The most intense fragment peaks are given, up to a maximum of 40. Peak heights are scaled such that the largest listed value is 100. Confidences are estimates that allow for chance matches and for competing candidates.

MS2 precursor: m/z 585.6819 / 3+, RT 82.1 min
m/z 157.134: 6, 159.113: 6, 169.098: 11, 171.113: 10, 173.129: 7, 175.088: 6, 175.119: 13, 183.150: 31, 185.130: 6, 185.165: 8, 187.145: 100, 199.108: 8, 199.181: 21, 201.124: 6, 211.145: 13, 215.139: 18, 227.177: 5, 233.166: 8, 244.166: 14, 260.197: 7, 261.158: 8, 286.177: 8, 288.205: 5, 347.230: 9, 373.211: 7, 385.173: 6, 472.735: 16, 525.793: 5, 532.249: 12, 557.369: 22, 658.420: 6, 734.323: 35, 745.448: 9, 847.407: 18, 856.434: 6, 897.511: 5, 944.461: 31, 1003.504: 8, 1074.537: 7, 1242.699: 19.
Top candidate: TIAVKPTADLSTPISLK, near certain, 99%
Formula: C79H139N19O25 | Share of listed intensity explained: 38% | Bond coverage: 9 of 16 | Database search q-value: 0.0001 | Protein: Integrin alpha3 (101746113, A0A076JQH6) | Location: 555-571 | Species: Bombyx mori | Measured neutral mass: 1754.024 Da | Order not fixed by the main ion series: T1-I2, V4-K5, P6-D9, P13-I14, L16-K17
Marked peaks:
* 187.145 = a2
* 215.139 = b2
* 260.197 = y2
* 286.177 = b3
* 347.230 = y3
* 385.173 = int. PTAD
* 557.369 = y5
* 658.420 = y6
* 745.448 = y7
* 897.511 = b9
* 1242.699 = y12

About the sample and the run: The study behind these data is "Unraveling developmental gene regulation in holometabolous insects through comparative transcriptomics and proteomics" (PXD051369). This one is from Bombyx mori. The sample: material: whole animal; time: pupa, day 3 post-pupation; stage: pupa. Protease used: trypsin. Instrument = Orbitrap Exploris 480; fragmentation = HCD.